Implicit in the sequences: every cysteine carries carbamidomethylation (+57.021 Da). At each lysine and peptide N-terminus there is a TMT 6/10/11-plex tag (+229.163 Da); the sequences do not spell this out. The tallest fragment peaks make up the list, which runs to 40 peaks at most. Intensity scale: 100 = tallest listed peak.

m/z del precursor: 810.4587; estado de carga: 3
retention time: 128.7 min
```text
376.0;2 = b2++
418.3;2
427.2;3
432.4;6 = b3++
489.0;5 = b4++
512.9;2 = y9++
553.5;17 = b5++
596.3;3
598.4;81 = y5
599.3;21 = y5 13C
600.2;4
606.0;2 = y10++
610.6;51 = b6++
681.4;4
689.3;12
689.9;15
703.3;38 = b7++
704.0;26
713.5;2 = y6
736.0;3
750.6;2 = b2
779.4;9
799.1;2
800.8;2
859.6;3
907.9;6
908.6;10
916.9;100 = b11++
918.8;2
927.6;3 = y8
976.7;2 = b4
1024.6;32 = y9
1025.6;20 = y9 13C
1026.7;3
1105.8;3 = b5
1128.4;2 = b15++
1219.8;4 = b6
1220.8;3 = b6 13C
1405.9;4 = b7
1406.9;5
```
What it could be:
#1 KYILENWPDVDPNVLR	high
Mods: only the fixed ones | Formula: C107[13C]8H179N25[15N]2O30 | Monoisotopic mass: 2428.3520 Da | Error: +0.9 ppm | Explained intensity: 78% | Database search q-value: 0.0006 | Neutral mass: 2428.354 Da

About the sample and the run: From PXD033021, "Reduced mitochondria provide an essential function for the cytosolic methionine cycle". The specimen is from Paratrimastix pyriformis. Experimental condition: material: cells; tmt channels: differential centrifugation subcellular fractions (LOPIT). Proteolysis: trypsin. Acquisition details: instrument Orbitrap Fusion, fragmentation CID. Low-resolution MS/MS; allow 0.5 m/z on fragment masses.